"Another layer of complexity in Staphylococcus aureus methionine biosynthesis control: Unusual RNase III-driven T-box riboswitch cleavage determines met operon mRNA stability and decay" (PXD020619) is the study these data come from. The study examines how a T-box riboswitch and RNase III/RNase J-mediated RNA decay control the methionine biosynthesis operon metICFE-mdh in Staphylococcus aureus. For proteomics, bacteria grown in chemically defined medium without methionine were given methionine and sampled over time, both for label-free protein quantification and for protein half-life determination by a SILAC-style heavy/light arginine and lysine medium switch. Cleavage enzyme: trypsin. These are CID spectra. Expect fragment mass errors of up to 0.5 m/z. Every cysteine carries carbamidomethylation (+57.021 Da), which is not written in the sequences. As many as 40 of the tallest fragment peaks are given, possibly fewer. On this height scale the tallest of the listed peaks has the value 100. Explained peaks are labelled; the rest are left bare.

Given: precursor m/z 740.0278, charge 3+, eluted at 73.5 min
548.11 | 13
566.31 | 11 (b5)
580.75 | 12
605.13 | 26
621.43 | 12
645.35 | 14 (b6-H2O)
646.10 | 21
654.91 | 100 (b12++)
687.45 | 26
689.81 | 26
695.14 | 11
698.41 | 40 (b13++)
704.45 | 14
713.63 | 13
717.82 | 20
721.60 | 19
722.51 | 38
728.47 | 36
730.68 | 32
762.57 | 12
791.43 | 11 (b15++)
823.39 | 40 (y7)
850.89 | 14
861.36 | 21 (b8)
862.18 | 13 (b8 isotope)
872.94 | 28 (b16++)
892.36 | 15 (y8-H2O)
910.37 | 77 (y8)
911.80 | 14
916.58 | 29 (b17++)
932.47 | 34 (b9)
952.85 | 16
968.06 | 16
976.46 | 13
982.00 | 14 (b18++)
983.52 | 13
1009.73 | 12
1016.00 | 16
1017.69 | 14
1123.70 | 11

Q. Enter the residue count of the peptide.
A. The peptide is 20 residues long.

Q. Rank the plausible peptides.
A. NHTNVPVVAYNVSGEYSMTK[Label:13C(6)15N(2)]
Match confidence: firm

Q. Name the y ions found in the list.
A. y7 and y8.

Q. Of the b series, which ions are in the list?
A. b5, b8, b9, b12, b13, b15, b16, b17 and b18.

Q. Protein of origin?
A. Delta-aminolevulinic acid dehydratase (hemB, P0C1R9), residues 262 to 281; number of other genes with the same peptide: 4.

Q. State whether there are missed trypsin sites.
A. No missed cleavages.